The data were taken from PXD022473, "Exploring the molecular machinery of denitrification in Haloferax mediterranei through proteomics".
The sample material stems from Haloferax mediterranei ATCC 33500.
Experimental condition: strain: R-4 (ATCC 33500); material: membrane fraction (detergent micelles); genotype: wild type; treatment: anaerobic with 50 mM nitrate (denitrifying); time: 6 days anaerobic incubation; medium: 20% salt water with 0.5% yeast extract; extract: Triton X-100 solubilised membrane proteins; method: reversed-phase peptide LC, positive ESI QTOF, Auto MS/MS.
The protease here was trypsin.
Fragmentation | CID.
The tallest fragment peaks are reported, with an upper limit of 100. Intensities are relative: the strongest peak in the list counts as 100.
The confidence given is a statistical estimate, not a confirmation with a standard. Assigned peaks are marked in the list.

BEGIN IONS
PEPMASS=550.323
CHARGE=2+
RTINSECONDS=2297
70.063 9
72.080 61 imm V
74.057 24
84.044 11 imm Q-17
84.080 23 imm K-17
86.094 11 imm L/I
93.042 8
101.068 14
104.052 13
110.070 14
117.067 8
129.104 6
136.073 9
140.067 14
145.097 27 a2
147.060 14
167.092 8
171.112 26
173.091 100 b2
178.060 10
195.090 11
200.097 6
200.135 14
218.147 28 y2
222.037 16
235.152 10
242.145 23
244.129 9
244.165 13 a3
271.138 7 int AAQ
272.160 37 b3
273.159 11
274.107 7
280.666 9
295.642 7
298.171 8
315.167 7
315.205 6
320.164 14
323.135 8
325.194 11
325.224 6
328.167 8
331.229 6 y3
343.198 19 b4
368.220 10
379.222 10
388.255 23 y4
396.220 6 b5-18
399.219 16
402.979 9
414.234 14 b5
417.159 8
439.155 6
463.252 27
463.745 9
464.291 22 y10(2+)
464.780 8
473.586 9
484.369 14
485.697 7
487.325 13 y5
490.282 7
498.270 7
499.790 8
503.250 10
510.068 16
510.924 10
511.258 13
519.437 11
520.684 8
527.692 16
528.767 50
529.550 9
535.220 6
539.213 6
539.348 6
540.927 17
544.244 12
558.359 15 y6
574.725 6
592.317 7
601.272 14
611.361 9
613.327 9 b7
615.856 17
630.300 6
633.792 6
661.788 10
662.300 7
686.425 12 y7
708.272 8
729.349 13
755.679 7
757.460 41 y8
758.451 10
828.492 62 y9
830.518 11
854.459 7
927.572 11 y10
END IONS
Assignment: TAVAAQAVGIAK
Assignment confidence: fairly high, 90%
Theoretical neutral mass: 1098.6397 Da; Bond coverage: 9 of 11; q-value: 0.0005